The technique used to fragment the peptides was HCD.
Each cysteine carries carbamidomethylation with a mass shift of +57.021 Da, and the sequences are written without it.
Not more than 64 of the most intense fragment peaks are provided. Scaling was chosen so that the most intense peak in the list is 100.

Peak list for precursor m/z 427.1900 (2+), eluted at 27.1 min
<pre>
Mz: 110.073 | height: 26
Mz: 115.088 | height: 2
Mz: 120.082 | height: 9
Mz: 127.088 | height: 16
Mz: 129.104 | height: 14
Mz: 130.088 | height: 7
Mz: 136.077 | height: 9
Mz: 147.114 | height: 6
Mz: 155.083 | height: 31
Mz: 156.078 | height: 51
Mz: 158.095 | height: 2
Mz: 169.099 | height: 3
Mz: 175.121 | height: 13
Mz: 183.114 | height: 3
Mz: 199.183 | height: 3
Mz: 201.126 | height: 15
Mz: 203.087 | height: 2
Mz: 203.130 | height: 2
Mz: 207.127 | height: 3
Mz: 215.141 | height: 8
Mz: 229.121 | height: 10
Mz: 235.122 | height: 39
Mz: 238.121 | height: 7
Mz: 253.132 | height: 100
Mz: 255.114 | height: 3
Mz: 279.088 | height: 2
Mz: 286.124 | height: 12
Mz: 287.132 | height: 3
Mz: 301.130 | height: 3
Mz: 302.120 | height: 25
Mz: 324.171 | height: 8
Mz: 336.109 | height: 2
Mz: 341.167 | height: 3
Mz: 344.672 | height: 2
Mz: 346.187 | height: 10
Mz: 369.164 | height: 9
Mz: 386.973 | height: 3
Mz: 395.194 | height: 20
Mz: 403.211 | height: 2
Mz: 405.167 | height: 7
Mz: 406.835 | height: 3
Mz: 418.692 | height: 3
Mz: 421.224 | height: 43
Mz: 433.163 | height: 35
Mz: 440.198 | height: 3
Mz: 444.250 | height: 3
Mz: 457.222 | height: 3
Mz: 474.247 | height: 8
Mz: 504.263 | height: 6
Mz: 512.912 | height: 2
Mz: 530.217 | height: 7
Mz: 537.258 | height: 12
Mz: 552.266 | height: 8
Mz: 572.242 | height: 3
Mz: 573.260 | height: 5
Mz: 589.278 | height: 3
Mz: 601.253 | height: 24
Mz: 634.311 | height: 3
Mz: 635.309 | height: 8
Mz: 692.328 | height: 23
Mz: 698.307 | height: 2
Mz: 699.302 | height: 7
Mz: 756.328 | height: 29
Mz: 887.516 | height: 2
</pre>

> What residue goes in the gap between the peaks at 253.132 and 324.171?
The gap equals 71.039 and corresponds to alanine (A), which has a residue mass of 71.037.

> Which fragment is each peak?
110.073: imm(H); 127.088: a2; 155.083: b2; 156.078: y1; 169.099: int(PA); 235.122: y2-H2O; 238.121: b3-CH4SO; 253.132: y2; 279.088: int(M[Oxidation]M); 302.120: b3; 324.171: y3; 336.109: int(GM[Oxidation]M); 369.164: b4-CH4SO; 395.194: precursor-CH4SO^2; 403.211: y4-H2O; 405.167: a4; 421.224: y4; 433.163: b4; 530.217: b5; 537.258: b6-CH4SO; 552.266: y5; 573.260: a6; 601.253: b6; 634.311: b7-CH4SO; 635.309: y6-CH4SO; 692.328: y7-CH4SO; 698.307: b7; 699.302: y6; 756.328: y7

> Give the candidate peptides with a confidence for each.
PGM[Oxidation]MPAPH - 0.95